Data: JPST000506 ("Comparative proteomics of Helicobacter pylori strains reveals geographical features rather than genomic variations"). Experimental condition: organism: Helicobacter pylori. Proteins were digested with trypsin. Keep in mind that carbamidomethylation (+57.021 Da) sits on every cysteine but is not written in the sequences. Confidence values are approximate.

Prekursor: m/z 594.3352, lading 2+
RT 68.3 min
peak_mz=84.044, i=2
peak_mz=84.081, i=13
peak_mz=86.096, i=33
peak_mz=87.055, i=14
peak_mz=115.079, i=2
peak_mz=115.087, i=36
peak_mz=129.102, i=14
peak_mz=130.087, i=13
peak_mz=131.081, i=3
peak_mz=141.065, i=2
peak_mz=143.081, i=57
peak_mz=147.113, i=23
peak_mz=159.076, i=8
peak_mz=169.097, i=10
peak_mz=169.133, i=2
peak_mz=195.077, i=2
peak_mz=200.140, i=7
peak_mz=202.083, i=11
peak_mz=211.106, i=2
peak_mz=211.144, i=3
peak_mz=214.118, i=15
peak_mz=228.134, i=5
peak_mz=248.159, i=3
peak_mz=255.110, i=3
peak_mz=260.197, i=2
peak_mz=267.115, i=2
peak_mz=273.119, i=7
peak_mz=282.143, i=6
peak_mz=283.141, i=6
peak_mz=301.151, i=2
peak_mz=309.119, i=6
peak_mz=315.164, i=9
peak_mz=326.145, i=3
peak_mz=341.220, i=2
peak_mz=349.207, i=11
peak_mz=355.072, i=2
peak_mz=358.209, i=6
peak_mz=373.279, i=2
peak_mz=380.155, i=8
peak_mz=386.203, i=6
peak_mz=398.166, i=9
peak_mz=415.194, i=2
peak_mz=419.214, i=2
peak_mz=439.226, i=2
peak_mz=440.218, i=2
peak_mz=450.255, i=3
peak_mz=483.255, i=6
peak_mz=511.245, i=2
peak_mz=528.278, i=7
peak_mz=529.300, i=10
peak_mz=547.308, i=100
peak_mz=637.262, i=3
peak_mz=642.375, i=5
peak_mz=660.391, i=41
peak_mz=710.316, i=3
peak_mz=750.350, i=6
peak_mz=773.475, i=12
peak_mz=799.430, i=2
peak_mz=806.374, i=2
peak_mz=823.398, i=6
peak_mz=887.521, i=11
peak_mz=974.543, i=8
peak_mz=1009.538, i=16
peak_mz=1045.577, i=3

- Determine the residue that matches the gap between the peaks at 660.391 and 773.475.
  Difference 113.084, in line with leucine or isoleucine (L/I) (residue mass 113.084).

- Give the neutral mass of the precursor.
  1186.656 Da, obtained as 2 × (m/z − 1.00728).

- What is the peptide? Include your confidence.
  1) AAASNIIPTTTK - high

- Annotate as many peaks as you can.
  y5+ (547.308); b2+ (143.081); y6+ (660.391); a2+ (115.087); imm. L/I (86.096); y1+ (147.113); b3+ (214.118); y1-H2O+ (129.102); imm. N (87.055); imm. K-NH3 (84.081); y1-NH3+ (130.087); y7+ (773.475); int. SN (202.083); y3+ (349.207); y8+ (887.521); y5-H2O+ (529.300); int. SNI (315.164); b5-NH3+ (398.166); int. AS (159.076); y9+ (974.543); int. ASN (273.119); int. NI-CO (200.140); b6+ (528.278); b4-H2O+ (283.141); int. ASNI (386.203); int. NI (228.134); y6-H2O+ (642.375); int. AS-CO (131.081); y4+ (450.255); int. IP (211.144); int. ASN-H2O (255.110); y2+ (248.159); b5+ (415.194); int. AS-H2O (141.065); b4+ (301.151); int. NII (341.220); b6-NH3+ (511.245)

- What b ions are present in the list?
  b2, b3, b4, b5 and b6.

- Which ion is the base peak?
  The peak at m/z 547.308 is assigned to y5+, which represents the last 5 residues (PTTTK), charge 1+.